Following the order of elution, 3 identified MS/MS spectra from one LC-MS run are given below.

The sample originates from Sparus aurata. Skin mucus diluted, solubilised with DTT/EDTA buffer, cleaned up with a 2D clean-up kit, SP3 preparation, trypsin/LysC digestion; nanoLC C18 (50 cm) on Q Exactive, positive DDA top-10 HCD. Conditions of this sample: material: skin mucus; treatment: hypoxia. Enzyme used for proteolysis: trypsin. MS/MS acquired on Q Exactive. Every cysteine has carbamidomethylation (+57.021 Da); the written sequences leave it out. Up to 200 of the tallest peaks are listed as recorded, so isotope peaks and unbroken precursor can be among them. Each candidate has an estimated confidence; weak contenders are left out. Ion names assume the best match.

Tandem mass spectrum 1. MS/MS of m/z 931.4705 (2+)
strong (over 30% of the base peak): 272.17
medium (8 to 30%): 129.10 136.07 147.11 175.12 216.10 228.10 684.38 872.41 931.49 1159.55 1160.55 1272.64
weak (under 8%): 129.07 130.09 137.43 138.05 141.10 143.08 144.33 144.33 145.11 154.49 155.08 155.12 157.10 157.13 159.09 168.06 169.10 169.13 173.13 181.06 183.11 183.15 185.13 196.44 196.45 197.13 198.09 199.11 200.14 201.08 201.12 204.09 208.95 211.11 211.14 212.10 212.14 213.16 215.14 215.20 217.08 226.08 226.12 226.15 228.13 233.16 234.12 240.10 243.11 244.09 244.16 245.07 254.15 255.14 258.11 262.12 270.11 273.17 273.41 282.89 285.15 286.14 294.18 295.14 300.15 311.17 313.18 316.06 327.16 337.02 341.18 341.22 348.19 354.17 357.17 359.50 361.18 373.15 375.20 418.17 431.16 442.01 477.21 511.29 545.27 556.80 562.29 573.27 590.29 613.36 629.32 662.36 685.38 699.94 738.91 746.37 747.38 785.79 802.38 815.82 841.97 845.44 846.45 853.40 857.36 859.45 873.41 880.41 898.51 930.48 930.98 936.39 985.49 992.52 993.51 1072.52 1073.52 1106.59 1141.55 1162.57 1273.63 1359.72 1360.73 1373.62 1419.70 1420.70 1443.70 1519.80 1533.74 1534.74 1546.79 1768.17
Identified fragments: 175.12: y1 +R | 272.17: y2 +P | 629.32: y5 +EID | 872.41: y7 +NE | 985.49: y8 +I | 1072.52: y9 +S | 1159.55: y10 +S | 1272.64: y11 +L | 1419.70: y12 +F | 1533.74: y13 +N | 201.12: b2 +IS | 590.29: b5 +QNF | 255.14: y2-17 | 1141.55: y10-18 | 183.11: b2-18 | 311.17: b3-18 | 573.27: b5-17 | 173.13: a2 | 562.29: a5 | 348.19: internal-FLS | 357.17: internal-INE | 375.20: internal-NFL | 477.21: internal-SQNF | 273.17: y2+i | 873.41: y7+i | 1073.52: y9+i | 1160.55: y10+i | 1273.63: y11+i | 1420.70: y12+i | 1534.74: y13+i
Candidate peptides:
1) ISQNFLSSINEEIDPR (confidence 99%)
Mass error: +2.5 ppm
Explained intensity: 37%
Source protein: ABR activator of RhoGEF and GTPase (ABR, A0A671YJU5)
Organism: Sparus aurata

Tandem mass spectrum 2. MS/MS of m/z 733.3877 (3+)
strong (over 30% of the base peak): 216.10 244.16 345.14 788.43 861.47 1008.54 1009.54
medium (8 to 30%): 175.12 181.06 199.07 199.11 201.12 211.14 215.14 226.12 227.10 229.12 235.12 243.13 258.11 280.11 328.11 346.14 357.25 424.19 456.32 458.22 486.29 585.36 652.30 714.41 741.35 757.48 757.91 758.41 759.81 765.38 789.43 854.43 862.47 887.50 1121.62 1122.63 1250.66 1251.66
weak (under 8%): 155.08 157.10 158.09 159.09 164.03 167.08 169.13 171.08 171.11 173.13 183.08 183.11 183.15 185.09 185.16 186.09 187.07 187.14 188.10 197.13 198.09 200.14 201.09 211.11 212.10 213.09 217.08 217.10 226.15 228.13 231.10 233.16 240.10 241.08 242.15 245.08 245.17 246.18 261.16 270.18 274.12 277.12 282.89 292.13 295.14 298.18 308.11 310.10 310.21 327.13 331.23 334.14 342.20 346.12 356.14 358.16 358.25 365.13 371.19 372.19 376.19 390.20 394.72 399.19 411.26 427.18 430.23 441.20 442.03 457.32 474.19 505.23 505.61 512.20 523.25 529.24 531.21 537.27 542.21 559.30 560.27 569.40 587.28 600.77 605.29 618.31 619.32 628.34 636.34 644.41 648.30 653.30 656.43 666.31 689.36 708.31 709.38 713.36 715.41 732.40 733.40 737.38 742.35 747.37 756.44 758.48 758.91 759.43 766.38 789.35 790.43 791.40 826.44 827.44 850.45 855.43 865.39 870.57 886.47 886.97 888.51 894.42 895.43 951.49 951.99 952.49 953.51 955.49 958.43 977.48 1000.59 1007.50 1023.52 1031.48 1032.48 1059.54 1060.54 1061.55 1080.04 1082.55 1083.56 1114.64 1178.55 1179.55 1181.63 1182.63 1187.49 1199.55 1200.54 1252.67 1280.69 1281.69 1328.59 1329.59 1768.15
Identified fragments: 246.18: y2 +VK | 456.32: y4 +PL | 569.40: y5 +L | 656.43: y6 +S | 757.48: y7 +T | 870.57: y8 +L | 1114.64: y10 +DE | 474.19: b4 | 531.21: b5 +G | 741.35: b7 +PI | 854.43: b8 +I | 955.49: b9 +T | 1199.55: b11 +ED | 1328.59: b12 +E | 713.36: a7 | 826.44: a8 | 457.32: y4+i | 742.35: b7+i | 758.48: y7+i | 827.44: a8+i | 855.43: b8+i | 1329.59: b12+i
Candidate peptides:
1) SRDDGPIITEDELTSLPLVK (confidence 90%)
Mass error: -3.0 ppm
Explained intensity: 9%
Source protein: Protein tyrosine phosphatase non-receptor type 13 (PTPN13, A0A671VDI0)
Organism: Sparus aurata

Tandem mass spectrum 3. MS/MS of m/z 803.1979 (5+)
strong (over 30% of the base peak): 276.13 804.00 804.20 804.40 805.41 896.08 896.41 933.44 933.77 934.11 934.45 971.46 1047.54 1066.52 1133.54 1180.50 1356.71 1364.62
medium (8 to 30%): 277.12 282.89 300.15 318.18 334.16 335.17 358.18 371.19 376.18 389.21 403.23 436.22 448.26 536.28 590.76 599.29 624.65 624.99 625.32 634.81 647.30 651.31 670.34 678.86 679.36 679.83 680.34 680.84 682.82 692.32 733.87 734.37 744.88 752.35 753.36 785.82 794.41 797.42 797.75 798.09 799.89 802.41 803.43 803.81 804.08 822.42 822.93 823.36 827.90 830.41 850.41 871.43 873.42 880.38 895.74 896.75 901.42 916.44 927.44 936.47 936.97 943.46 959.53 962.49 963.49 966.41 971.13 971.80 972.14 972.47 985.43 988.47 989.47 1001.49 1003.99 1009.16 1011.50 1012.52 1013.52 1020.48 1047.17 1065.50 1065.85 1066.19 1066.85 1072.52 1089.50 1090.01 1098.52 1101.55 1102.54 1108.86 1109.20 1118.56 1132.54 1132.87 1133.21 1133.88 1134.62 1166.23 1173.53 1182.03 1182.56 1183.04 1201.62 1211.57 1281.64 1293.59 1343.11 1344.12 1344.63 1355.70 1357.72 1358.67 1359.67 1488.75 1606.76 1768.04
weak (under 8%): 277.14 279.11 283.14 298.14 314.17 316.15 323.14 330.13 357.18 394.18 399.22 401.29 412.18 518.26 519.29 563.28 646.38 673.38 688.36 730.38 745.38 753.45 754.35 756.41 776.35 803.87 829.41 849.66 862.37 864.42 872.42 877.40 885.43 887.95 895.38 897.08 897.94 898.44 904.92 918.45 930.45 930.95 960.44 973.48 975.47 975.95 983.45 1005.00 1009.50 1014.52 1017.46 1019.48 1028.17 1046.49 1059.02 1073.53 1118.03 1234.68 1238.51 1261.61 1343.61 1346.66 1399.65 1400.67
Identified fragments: 318.18: y3 +GNK | 389.21: y4 +A | 536.28: y5 +F | 651.31: y6 +D | 752.35: y7 +T | 962.49: y9 +PL | 1261.61: y12 +GQN | 1358.67: y13 +P | 679.83: y13^2 | 927.44: y17^2 | 1020.48: y18^2 +W | 1182.03: y20^2 +WH | 1343.11: y24^2 | 895.74: y24^3 | 1399.65: y25^2 +I | 933.44: y25^3 | 971.13: y26^3 +L | 1065.85: y30^3 | 1108.86: y31^3 +E | 1132.54: y32^3 +A | 371.19: b3 +IQE | 518.26: b4 +F | 688.36: b6 +VA | 988.47: b10 | 1101.55: b11 +L | 885.43: b24^3 | 1173.53: y20-17^2 | 276.13: internal-FAG | 283.14: internal-PGQ | 300.15: internal-VAE | 323.14: internal-GGHA | 357.18: internal-VAEG | 358.18: internal-EFV-18 | 376.18: internal-EFV | 277.14: internal-FAG+i | 680.34: y13^2+i | 680.84: y13^2+2i | 753.36: y7+i | 896.08: y24^3+i | 896.41: y24^3+2i | 896.75: y24^3+3i | 933.77: y25^3+i | 934.11: y25^3+2i | 934.45: y25^3+3i | 963.49: y9+i | 971.46: y26^3+i | 971.80: y26^3+2i | 972.14: y26^3+3i | 989.47: b10+i | 1066.19: y30^3+i | 1066.52: y30^3+2i | 1066.85: y30^3+3i | 1109.20: y31^3+i | 1132.87: y32^3+i | 1133.21: y32^3+2i | 1133.54: y32^3+3i | 1343.61: y24^2+i | 1344.12: y24^2+2i | 1344.63: y24^2+3i | 1359.67: y13+i
Candidate peptides:
1) IQEFVAEGGGLLIGGHAWHWEQTHPGQNPLTDFAGNK (confidence 99%)
Mass error: +2.0 ppm
Explained intensity: 40%
Source protein: Si:ch211-210b2.2 (LOC115569421, A0A671THX7)
Organism: Sparus aurata